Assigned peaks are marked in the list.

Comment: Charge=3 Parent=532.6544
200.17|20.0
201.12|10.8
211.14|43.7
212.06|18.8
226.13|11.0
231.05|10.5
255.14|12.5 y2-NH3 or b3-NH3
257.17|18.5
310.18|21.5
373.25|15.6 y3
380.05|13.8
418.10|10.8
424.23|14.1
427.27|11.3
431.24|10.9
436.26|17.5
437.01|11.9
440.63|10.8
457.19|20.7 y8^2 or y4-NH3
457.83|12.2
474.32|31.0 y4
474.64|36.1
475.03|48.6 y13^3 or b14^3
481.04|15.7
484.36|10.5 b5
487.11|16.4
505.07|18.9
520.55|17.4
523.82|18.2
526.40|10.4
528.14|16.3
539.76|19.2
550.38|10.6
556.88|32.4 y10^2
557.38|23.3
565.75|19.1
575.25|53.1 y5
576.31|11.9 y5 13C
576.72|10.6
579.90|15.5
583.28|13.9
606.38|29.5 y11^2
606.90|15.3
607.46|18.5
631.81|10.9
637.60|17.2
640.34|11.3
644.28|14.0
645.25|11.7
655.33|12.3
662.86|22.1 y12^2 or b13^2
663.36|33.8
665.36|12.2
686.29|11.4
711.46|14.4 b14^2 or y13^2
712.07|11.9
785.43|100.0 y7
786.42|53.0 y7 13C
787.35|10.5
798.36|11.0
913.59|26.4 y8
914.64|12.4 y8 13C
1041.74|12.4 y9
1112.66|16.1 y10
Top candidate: SSPLVAKKPLTTTPR - near certain
Mods: none; Error: +0.5 ppm; Share of listed intensity explained: 42%; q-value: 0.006; Organism: Homo sapiens; Peptide ends: one end was not made by the enzyme

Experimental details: Taxon: Homo sapiens. The proteins were cleaved with trypsin. MS/MS on LTQ Orbitrap, fragmentation by HCD. MS2 resolution: low (0.5 m/z tolerance).